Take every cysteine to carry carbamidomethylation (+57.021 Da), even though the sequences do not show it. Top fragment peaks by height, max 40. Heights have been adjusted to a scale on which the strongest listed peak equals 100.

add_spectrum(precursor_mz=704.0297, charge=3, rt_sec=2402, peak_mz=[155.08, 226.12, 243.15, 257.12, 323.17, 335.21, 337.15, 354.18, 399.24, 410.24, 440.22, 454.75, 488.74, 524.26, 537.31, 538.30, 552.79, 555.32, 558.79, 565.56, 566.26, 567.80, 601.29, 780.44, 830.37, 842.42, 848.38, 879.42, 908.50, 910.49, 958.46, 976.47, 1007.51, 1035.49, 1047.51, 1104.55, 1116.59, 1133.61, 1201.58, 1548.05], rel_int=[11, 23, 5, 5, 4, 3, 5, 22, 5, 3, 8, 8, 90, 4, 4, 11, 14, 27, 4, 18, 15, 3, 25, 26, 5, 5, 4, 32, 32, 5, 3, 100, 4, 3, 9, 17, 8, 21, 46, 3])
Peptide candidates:
1) KIGQQPQQPGAPPQQDYTK via the M+1 peak (fairly high)
Chemical formula: C92H145N27O30
Matched intensity: 87%
Bond coverage: 7 of 18
Source protein: Far upstream element-binding protein 2 (KHSRP, Q92945)
Location: 628-646
Protein's organism: Homo sapiens
Neutral mass: 2109.067 Da (M+1 peak)
Labelled peaks: 155.08 [int. PG] | 226.12 [int. QP] | 257.12 [int. QQ] | 323.17 [int. PPQ] | 354.18 [int. QQP] | 410.24 [b4-NH3] | 440.22 [y7^2] | 454.75 [b8^2] | 488.74 [y8^2] | 524.26 [y9^2] | 537.31 [b5-H2O] | 538.30 [b5-NH3] | 555.32 [b5] | 558.79 [b11-NH3^2] | 566.26 [int. PPQQD] | 601.29 [y11^2] | 780.44 [b7] | 879.42 [y7] | 908.50 [b8] | 958.46 [y8-H2O] | 976.47 [y8] | 1047.51 [y9] | 1104.55 [y10] | 1116.59 [b11-NH3] | 1133.61 [b11] | 1201.58 [y11]

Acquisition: The material is from Homo sapiens. The sample: strain: NB4; material: cells; medium: RPMI-1640; method: label-free nanoLC-MS/MS, Q Exactive, Top10 HCD. Enzyme used for proteolysis: trypsin. The peptide ions were fragmented by HCD.